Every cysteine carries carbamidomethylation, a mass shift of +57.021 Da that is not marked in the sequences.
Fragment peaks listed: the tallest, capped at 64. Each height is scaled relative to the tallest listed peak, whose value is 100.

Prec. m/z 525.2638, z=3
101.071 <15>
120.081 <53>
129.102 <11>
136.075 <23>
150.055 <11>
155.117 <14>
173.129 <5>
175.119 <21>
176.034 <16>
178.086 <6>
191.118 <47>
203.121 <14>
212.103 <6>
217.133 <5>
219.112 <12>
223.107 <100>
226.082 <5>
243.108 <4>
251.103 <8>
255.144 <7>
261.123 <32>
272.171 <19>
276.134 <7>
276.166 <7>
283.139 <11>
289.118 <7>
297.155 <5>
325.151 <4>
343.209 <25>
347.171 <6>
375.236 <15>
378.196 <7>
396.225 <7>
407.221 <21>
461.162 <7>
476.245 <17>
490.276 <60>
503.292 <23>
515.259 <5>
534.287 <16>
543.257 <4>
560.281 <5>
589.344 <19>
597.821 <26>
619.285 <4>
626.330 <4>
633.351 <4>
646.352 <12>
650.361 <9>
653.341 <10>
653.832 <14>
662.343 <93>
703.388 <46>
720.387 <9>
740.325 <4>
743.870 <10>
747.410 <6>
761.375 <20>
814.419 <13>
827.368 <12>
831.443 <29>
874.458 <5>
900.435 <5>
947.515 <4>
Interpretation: SYEFRGSPFQVTR
Confidence: 0.99
Could also be: none in contention
Molecular formula: C71H104N20O21
Calculated monoisotopic mass: 1572.7685 Da
Bond coverage: 10 of 12
Protein's organism: Homo sapiens
Measured neutral mass: 1572.770 Da
Stretches of unproven order: F4-G6
Annotation: 101.071 (imm(Q)) | 120.081 (imm(F)) | 136.075 (imm(Y)) | 175.119 (y1) | 223.107 (a2) | 251.103 (b2) | 276.134 (internal FQ) | 276.166 (y2) | 375.236 (y3) | 503.292 (y4) | 597.821 (y10++) | 650.361 (y5) | 653.341 (y11-H2O++) | 653.832 (y11-NH3++) | 662.343 (y11++) | 740.325 (b6) | 743.870 (y12++) | 747.410 (y6) | 827.368 (b7)

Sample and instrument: The biological material was derived from Homo sapiens. The sample: clinical group: acute myeloid leukemia; method: Q Exactive LC-MS/MS. Proteolytic enzyme: trypsin. How were the ions fragmented? By HCD.